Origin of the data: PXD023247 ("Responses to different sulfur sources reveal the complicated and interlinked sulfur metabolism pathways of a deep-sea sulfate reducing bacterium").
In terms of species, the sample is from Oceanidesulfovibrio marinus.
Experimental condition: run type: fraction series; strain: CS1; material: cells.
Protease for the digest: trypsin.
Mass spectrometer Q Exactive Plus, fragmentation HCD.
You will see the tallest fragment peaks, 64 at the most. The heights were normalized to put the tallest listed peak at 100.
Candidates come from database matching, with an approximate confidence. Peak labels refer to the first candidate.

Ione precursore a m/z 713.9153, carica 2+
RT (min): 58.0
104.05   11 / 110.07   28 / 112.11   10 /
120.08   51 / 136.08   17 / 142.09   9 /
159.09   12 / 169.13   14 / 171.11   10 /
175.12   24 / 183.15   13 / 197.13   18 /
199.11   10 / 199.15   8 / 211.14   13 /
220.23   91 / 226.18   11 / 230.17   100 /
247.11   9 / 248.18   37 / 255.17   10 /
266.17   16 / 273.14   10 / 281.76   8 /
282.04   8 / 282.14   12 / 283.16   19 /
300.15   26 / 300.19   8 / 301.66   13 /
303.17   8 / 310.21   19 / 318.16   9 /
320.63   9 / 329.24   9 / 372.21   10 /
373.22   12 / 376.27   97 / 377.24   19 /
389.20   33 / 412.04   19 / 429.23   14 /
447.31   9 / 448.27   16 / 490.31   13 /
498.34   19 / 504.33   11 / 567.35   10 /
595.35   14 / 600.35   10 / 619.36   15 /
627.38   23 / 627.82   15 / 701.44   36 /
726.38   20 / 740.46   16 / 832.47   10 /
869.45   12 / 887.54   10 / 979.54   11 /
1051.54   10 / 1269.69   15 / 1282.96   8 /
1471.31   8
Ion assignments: 230.17: tag ion, 376.27: y1, 120.08: imm F, 701.44: y4, 726.38: b4, 377.24: b1, 448.27: b2, 595.35: b3, 979.54: y6, 104.05: imm M, 1051.54: b7, 832.47: y5, 567.35: a3
Likeliest peptide: [+229.1629]-FAFMPLDK[+229.1629] 0.98
Elemental formula: C63[13C]8H109N11[15N]2O15S
Calculated monoisotopic mass: 1425.8096 Da
Intensity explained: 34%
Cleavages seen: 5 of 7
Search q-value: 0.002
Neutral mass: 1425.816 Da